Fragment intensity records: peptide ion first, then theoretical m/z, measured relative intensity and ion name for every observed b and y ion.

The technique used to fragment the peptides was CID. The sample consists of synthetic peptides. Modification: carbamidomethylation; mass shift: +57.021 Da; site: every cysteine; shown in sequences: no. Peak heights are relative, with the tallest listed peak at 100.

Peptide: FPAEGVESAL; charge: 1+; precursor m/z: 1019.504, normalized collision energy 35
316.166 2 b3
419.214 1 y4
445.208 14 b4
502.230 9 b5
575.304 2 y6
601.298 36 b6
704.346 12 y7
730.341 54 b7
775.383 7 y8
817.373 24 b8
872.436 11 y9
888.410 100 b9

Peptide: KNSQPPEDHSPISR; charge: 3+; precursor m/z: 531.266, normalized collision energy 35
175.119 8 y1
243.145 3 b2
262.151 3 y2
330.177 5 b3
348.693 16 y6++
375.235 3 y3
406.206 27 y7++
458.236 8 b4
470.728 3 y8++
472.288 70 y4
517.239 27 b9++
519.254 76 y9++
559.320 57 y5
560.755 32 b10++
567.781 81 y10++
652.341 3 b6
665.823 5 b12++
675.326 27 y12++
696.379 14 y6
709.339 5 b13++
732.347 100 y13++
781.384 14 b7
811.406 5 y7
896.411 11 b8
1134.554 8 y10

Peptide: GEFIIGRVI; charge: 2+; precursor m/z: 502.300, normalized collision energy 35
187.071 4 b2
231.170 14 y2
334.140 14 b3
387.271 11 y3
409.268 33 y7++
436.753 57 b8++
444.293 100 y4
447.224 47 b4
473.790 38 y8++
557.377 67 y5
560.308 72 b5
617.329 6 b6
670.461 17 y6
773.430 28 b7
817.529 9 y7
872.499 21 b8

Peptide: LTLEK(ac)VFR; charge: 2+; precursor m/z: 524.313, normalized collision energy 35
175.119 9 y1
215.139 18 b2
322.187 36 y2
360.706 2 y5++
417.248 100 y6++
421.256 21 y3
457.266 11 b4
467.771 12 y7++
591.361 31 y4
627.371 8 b5
720.404 37 y5
726.440 17 b6
833.488 66 y6
873.508 11 b7
934.536 7 y7

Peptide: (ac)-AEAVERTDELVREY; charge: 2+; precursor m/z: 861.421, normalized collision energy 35
243.098 1 b2
314.135 9 b3
413.203 4 b4
467.225 9 y3
542.246 1 b5
566.293 7 y4
590.801 32 y9++
628.312 1 b11++
655.323 2 y10++
679.377 29 y5
698.347 9 b6
704.857 2 y11++
706.362 29 b12++
740.376 66 y12++
770.884 25 b13++
799.394 3 b7
804.897 2 y13++
808.420 90 y6
914.421 100 b8
923.447 9 y7
1024.495 16 y8
1043.464 32 b9
1156.548 14 b10
1255.616 17 b11

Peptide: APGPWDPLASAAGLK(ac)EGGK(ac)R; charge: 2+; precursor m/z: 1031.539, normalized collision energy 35
459.267 10 y4
509.251 3 b5
535.801 2 y10++
588.310 8 y5
624.278 32 b6
719.904 4 y14++
737.888 3 b15++
758.416 15 y6
834.414 7 b8
871.500 5 y7
905.452 8 b9
918.984 14 y17++
928.521 25 y8
947.495 35 y18++
992.484 5 b10
996.021 19 y19++
999.558 25 y9
1063.521 4 b11
1070.595 14 y10
1134.558 5 b12
1157.627 30 y11
1191.579 1 b13
1228.664 18 y12
1304.663 3 b14
1341.749 3 y13
1438.801 100 y14
1474.769 3 b15
1553.828 9 y15
1603.812 3 b16
1887.960 1 b19
1893.982 3 y18

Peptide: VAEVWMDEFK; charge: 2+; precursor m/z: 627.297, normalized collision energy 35
294.181 6 y2
300.155 26 b3
399.224 24 b4
423.224 7 y3
428.189 5 y6++
538.251 23 y4
542.244 11 y8++
577.763 2 y9++
585.303 18 b5
669.291 34 y5
716.344 9 b6
831.371 6 b7
855.371 100 y6
954.439 36 y7
960.413 6 b8
1083.482 35 y8
1107.482 7 b9
1154.519 5 y9

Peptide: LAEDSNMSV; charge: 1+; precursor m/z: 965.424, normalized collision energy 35
314.171 2 b3
336.159 1 y3
429.198 13 b4
450.202 2 y4
516.230 11 b5
537.234 5 y5
630.273 20 b6
652.261 4 y6
761.313 100 b7
781.303 17 y7
848.345 56 b8
852.340 2 y8

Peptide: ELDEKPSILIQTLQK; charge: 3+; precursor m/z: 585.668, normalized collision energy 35
243.134 15 b2
245.155 7 y4++
275.171 12 y2
308.153 2 b5++
309.184 10 y5++
356.679 14 b6++
358.161 3 b3
365.727 29 y6++
388.255 17 y3
400.195 7 b7++
422.269 46 y7++
456.737 15 b8++
478.811 7 y8++
487.203 12 b4
489.303 44 y4
513.279 29 b9++
522.327 22 y9++
569.821 73 b10++
570.853 49 y10++
615.298 5 b5
617.362 100 y5
633.851 17 b11++
634.900 19 y11++
684.374 10 b12++
699.422 27 y12++
712.351 12 b6
730.446 90 y6
740.917 19 b13++
756.935 41 y13++
799.383 7 b7
804.946 39 b14++
813.477 12 y14++
843.530 22 y7
912.467 14 b8
1025.551 14 b9
1043.646 3 y9

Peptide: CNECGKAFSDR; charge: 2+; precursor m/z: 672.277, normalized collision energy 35
275.081 16 b2
290.146 6 y2
377.178 31 y3
404.123 28 b3
470.719 19 y8++
524.246 53 y4
535.240 16 y9++
564.154 12 b4
592.262 19 y10++
595.283 100 y5
621.176 9 b5
723.378 16 y6
749.271 12 b6
780.400 47 y7
820.308 12 b7
940.431 66 y8
967.376 19 b8
1054.408 3 b9
1069.473 31 y9
1169.435 38 b10

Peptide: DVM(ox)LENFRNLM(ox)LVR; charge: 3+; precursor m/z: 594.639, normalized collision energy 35
215.103 4 b2
362.138 11 b3
387.271 2 y3
459.271 7 y7++
475.222 4 b4
532.805 5 y8++
534.307 6 y4
568.264 7 b9++
604.265 3 b5
624.806 3 b10++
647.391 4 y5
654.348 28 y10++
698.323 2 b11++
710.890 49 y11++
718.308 2 b6
754.865 2 b12++
761.434 3 y6
784.408 100 y12++
804.400 2 b13++